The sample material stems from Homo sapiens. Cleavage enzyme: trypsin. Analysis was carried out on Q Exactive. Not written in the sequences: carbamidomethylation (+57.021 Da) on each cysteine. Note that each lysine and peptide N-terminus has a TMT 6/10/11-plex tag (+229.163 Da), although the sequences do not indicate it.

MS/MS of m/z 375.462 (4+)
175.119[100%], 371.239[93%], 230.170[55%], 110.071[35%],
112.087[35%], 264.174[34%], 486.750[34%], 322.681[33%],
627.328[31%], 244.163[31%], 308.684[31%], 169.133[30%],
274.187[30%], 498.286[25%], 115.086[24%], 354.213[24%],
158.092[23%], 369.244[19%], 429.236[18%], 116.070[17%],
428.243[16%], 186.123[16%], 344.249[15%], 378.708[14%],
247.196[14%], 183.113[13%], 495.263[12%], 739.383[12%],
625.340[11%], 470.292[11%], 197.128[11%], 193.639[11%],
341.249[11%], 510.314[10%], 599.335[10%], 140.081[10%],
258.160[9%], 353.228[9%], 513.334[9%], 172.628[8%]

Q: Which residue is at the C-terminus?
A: Arginine [R].

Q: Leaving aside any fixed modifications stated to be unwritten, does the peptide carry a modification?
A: Modifications to report: none.

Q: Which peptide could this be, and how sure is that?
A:
1. REEVNDRPVR (confidence 0.99)

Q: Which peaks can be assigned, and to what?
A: y1 (175.119); y2 (274.187); y3 (371.239); y3++ (186.123); y4++ (264.174); y6++ (378.708); y7++ (428.243); b1++ (193.639); b2++ (258.160); b3++ (322.681); b5++ (429.236); b6++ (486.750); y1-NH3 (158.092); y3-H2O (353.228); y3-NH3 (354.213); y4-NH3 (510.314); y5-NH3 (625.340); y6-NH3 (739.383); b2-NH3 (498.286); b3-NH3 (627.328); internal PV-CO (169.133); internal PV (197.128); immonium R-NH3 (112.087); whole tag (230.170)

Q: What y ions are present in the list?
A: y1, y2, y3, y4, y6 and y7.

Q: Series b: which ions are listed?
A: b1, b2, b3, b5 and b6.

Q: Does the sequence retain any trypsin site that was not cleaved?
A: Count: 1. Location: after R1.

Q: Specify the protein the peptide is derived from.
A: Protein PRRC2C (PRRC2C, Q9Y520), residues 1002 to 1011.